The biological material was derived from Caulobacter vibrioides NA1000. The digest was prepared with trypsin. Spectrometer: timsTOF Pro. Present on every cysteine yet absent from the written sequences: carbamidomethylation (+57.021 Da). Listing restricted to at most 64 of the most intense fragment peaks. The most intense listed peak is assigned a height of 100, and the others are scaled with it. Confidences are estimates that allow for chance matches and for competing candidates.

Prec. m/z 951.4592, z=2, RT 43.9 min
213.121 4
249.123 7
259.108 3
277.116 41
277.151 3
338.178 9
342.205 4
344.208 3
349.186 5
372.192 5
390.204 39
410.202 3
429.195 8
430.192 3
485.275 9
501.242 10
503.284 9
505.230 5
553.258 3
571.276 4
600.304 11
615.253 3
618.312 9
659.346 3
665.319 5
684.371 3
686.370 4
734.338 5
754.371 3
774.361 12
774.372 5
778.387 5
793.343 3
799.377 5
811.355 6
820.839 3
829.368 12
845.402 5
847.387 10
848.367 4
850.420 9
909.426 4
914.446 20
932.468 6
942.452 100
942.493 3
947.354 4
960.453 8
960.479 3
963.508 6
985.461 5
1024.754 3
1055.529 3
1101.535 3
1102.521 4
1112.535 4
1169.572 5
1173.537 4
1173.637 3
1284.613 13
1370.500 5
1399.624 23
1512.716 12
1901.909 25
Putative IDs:
#1 EFILDN(deam)GGLPACLYYR - 99%
Mods: deamidation on N6
Elemental formula: C87H128N20O26S
Theoretical neutral mass: 1900.9029 Da
Error: +0.5 ppm
Matched intensity: 68%
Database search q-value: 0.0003
Species: Caulobacter vibrioides
Observed mass: 1900.904 Da
Stretches of unproven order: E1-F2, C12-L13, Y15-R16
Labelled peaks: 249.123 [a2] | 259.108 [b2-18] | 277.116 [b2] | 338.178 [y2] | 372.192 [b3-18] | 390.204 [b3] | 485.275 [b4-18] | 501.242 [y3] | 503.284 [b4] | 600.304 [b5-18] | 618.312 [b5] | 774.361 [y5] | 829.368 [b8-18] | 845.402 [y6] | 847.387 [b8] | 932.468 [a9] | 942.452 [y7] | 960.479 [b9] | 1055.529 [y8] | 1112.535 [y9] | 1169.572 [y10] | 1284.613 [y11] | 1399.624 [y12] | 1512.716 [y13] | 1901.909 [parent]